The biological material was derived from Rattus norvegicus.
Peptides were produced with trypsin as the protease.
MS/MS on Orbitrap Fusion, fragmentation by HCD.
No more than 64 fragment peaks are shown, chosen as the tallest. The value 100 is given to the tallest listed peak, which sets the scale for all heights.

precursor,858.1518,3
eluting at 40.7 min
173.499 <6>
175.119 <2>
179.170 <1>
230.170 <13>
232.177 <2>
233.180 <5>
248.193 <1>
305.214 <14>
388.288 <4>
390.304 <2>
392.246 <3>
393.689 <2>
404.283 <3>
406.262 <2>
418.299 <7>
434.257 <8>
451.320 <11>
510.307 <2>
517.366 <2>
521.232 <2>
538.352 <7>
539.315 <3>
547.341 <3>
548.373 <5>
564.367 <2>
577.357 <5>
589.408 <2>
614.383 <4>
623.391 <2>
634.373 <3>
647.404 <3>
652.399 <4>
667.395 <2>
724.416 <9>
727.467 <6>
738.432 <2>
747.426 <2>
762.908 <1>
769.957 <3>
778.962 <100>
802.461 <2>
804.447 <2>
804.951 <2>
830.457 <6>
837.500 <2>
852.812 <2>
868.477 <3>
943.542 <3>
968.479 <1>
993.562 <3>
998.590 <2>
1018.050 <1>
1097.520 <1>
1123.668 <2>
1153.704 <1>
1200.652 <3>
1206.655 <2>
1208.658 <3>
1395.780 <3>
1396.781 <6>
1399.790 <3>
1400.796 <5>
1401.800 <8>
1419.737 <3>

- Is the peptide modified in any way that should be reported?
  Yes. Modification(s): a TMTpro tag on the N-terminus, a TMTpro tag on K5 and a TMTpro tag on K15.

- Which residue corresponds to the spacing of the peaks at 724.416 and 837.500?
  A gap of 113.084 fits leucine or isoleucine (L/I), residue mass 113.084.

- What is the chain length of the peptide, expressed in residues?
  Length: 15 residues.

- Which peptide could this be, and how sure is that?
  * [+304.2071]-LSESK[+304.2071]PNENQLGESK[+304.2071] [very high, 99%]

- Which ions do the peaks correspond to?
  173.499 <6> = unknown
175.119 <2> = unknown
179.170 <1> = unknown
230.170 <13> = unknown
232.177 <2> = unknown
233.180 <5> = unknown
248.193 <1> = unknown
305.214 <14> = intact tag
388.288 <4> = unknown
390.304 <2> = a1
392.246 <3> = unknown
393.689 <2> = unknown
404.283 <3> = unknown
406.262 <2> = unknown
418.299 <7> = b1
434.257 <8> = unknown
451.320 <11> = y1
510.307 <2> = unknown
517.366 <2> = unknown
521.232 <2> = unknown
538.352 <7> = y2
539.315 <3> = unknown
547.341 <3> = unknown
548.373 <5> = unknown
564.367 <2> = unknown
577.357 <5> = b5^2+
589.408 <2> = unknown
614.383 <4> = unknown
623.391 <2> = unknown
634.373 <3> = b3
647.404 <3> = unknown
652.399 <4> = unknown
667.395 <2> = y3
724.416 <9> = y4
727.467 <6> = unknown
738.432 <2> = unknown
747.426 <2> = b8^2+
762.908 <1> = unknown
769.957 <3> = unknown
778.962 <100> = unknown
802.461 <2> = unknown
804.447 <2> = b9^2+
804.951 <2> = b9^2+ isotope
830.457 <6> = unknown
837.500 <2> = y5
852.812 <2> = unknown
868.477 <3> = b10^2+
943.542 <3> = unknown
968.479 <1> = unknown
993.562 <3> = unknown
998.590 <2> = unknown
1018.050 <1> = b13^2+
1097.520 <1> = unknown
1123.668 <2> = unknown
1153.704 <1> = b5
1200.652 <3> = unknown
1206.655 <2> = unknown
1208.658 <3> = unknown
1395.780 <3> = unknown
1396.781 <6> = unknown
1399.790 <3> = unknown
1400.796 <5> = unknown
1401.800 <8> = unknown
1419.737 <3> = y10